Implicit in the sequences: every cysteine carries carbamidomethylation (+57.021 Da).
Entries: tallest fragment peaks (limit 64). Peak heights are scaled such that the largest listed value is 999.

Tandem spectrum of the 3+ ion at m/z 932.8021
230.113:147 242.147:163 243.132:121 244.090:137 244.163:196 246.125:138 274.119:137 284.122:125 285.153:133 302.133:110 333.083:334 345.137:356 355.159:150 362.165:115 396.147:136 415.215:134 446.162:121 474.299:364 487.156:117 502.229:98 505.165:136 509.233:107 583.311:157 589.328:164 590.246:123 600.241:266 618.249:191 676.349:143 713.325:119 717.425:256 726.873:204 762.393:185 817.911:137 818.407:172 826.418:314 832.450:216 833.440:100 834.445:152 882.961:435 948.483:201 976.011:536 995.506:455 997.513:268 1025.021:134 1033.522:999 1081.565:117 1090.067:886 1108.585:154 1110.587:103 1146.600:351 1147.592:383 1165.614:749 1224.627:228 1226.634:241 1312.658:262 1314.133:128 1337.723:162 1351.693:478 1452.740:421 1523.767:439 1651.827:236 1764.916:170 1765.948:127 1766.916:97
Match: TAGDCLLDSVLQATWGIYDKDSVLR
Conf.: 0.99
PTMs: only the fixed ones | Elemental formula: C122H194N32O41S | Calculated monoisotopic mass: 2795.3800 Da | Precursor error: +1.6 ppm | Explained intensity: 84% | Residues the ladder does not order: T1-A2, S9-V10, S22-R25
Assignments:
474.299,y(4)
589.328,y(5)
717.425,y(6)
832.450,y(7)
995.506,y(8)
1108.585,y(9)
1165.614,y(10)
583.311,y(10)++
1351.693,y(11)
676.349,y(11)++
1452.740,y(12)
726.873,y(12)++
1523.767,y(13)
762.393,y(13)++
1651.827,y(14)
826.418,y(14)++
1764.916,y(15)
882.961,y(15)++
976.011,y(17)++
1033.522,y(18)++
1090.067,y(19)++
1146.600,y(20)++
1226.634,y(21)++
1312.658,y(23)++
230.113,b(3)
345.137,b(4)
505.165,b(5)
618.249,b(6)
1147.592,y(10)-H2O
817.911,y(14)-NH3++
1025.021,y(18)-NH3++
1081.565,y(19)-NH3++
487.156,b(5)-H2O
600.241,b(6)-H2O
713.325,b(7)-H2O
242.147,int LQ
244.090,int AGD
246.125,int CL-CO
274.119,int CL
284.122,int DSV-H2O
302.133,int DSV
333.083,int GDC
415.215,int LDSV
446.162,int GDCL
502.229,int DCLL
818.407,y(14)-NH3++ isotope
833.440,y(7) isotope
1765.948,y(15) isotope

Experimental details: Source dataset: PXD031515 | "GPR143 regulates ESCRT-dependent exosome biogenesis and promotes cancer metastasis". Sample species: Homo sapiens. Analysis was carried out on Q Exactive.